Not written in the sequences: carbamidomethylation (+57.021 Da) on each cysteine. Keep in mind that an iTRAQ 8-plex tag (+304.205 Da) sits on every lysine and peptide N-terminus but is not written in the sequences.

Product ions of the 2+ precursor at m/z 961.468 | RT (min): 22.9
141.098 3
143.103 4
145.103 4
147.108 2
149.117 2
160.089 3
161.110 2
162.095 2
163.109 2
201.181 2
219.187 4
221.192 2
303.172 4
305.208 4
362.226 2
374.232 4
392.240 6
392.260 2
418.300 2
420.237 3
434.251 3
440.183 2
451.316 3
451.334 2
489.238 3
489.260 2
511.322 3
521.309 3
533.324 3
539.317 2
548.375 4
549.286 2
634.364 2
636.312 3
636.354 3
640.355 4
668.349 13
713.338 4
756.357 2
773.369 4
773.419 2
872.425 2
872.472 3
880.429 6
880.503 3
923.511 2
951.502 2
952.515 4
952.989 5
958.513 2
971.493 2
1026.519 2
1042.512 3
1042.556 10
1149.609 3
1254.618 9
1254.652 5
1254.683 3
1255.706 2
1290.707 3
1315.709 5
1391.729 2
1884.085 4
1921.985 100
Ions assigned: 303.172 [y2], 305.208 [whole tag], 392.240 [b1], 489.238 [y4], 511.322 [a2], 521.309 [b2-H2O], 539.317 [b2], 636.312 [y5], 640.355 [a3], 668.349 [b3], 756.357 [y6-NH3], 773.369 [y6], 872.425 [y7], 880.429 [b5], 952.989 [p-NH3^2], 971.493 [y8], 1042.556 [y9], 1149.609 [b8], 1254.618 [y11]
Sequence: SFEPDAVVHFGEQR (0.99)
Modifications: only the fixed ones | Molecular formula: C79[13C]7H128N23[15N]O26 | Calculated mass: 1920.9637 Da | Backbone bonds with an ion: 10 of 13 | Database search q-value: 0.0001 | Neutral mass: 1920.921 Da | Order taken from the database: P4-D5, G11-E12, Q13-R14

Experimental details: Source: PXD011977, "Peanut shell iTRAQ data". The analysed material came from Arachis hypogaea. The sample: run type: fraction series; material: shell; extract: high-pH reversed-phase peptide fraction; itraq channels: mixed treatment conditions. Proteins were proteolysed with trypsin. MS/MS acquired on TripleTOF 5600.